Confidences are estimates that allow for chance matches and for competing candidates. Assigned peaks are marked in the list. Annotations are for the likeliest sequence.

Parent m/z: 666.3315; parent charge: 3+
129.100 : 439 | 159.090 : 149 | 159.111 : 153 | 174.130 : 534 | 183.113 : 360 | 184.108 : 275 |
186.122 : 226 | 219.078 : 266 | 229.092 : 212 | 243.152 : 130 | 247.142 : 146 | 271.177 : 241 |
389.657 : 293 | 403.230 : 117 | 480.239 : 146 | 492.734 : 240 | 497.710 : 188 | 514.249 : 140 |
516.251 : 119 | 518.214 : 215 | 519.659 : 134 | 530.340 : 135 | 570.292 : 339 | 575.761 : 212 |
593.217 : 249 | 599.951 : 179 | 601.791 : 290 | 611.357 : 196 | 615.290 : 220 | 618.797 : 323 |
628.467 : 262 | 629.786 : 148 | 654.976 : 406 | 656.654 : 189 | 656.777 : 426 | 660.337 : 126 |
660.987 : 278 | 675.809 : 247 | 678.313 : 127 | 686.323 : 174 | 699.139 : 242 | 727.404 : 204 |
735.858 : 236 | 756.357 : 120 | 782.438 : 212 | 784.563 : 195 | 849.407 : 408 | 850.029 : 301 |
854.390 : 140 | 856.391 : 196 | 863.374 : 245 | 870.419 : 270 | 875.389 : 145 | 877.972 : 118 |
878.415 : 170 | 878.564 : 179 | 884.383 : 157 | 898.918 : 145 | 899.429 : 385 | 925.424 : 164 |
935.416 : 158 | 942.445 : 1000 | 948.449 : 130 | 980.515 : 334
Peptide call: none found
Precursor neutral mass: 1995.973 Da

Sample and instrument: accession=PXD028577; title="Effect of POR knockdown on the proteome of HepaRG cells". The specimen is from Homo sapiens. The sample: strain: HepaRG; material: differentiated HepaRG cells. The peptides come from proteins digested with trypsin. Data acquired on 6550 iFunnel Q-TOF LC/MS.